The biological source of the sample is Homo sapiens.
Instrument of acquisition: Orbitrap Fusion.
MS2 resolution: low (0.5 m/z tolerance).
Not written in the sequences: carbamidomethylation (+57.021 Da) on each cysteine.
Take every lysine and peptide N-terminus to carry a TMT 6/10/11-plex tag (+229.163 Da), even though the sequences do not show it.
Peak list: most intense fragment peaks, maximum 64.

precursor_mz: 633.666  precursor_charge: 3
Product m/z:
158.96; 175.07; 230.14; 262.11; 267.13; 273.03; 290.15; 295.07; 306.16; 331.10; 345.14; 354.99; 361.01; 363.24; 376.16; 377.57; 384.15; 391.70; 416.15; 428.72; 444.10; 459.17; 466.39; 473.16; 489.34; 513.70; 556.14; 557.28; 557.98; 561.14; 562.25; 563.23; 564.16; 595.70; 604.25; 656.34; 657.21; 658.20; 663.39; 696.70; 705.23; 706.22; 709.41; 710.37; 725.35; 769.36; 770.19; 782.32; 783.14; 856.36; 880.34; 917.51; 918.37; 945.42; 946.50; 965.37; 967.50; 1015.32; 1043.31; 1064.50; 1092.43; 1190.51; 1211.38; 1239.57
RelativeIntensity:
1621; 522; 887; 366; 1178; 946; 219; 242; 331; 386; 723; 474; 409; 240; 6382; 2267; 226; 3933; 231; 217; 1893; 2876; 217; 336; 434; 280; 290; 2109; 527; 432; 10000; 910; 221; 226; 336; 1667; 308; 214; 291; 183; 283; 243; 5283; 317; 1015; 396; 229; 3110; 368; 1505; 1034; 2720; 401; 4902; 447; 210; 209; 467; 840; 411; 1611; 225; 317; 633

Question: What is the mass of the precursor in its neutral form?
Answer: 1897.976 Da. Working: subtract the proton mass 1.00728 from the m/z, then multiply by 3.

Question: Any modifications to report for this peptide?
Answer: Yes, list phosphorylation on S5.

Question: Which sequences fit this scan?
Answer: DVLVS[Phospho]GYFFWK, near certain, 99%

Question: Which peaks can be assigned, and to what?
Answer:
| m/z | ion |
|---|---|
| 376.16 | y1 |
| 562.25 | y2 |
| 709.41 | y3 |
| 856.36 | y4 |
| 428.72 | y4 2+ |
| 345.14 | b1 |
| 444.10 | b2 |
| 557.28 | b3 |
| 656.34 | b4 |
| 880.34 | b6 |
| 1043.31 | b7 |
| 1190.51 | b8 |
| 595.70 | b8 2+ |
| 725.35 | b5-H3PO4 |
| 363.24 | b5-H3PO4 2+ |
| 782.32 | b6-H3PO4 |
| 391.70 | b6-H3PO4 2+ |
| 945.42 | b7-H3PO4 |
| 473.16 | b7-H3PO4 2+ |
| 1092.43 | b8-H3PO4 |
| 1239.57 | b9-H3PO4 |
| 416.15 | a2 |
| 158.96 | imm(W) |
| 563.23 | y2 isotope |
| 657.21 | b4 isotope |
| 710.37 | y3 isotope |
| 783.14 | b6-H3PO4 isotope |
| 946.50 | b7-H3PO4 isotope |

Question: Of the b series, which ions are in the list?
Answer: b1, b2, b3, b4, b6, b7 and b8.

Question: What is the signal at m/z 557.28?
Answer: The ion b3 accounts for m/z 557.28: the first 3 residues (DVL), charge 1+.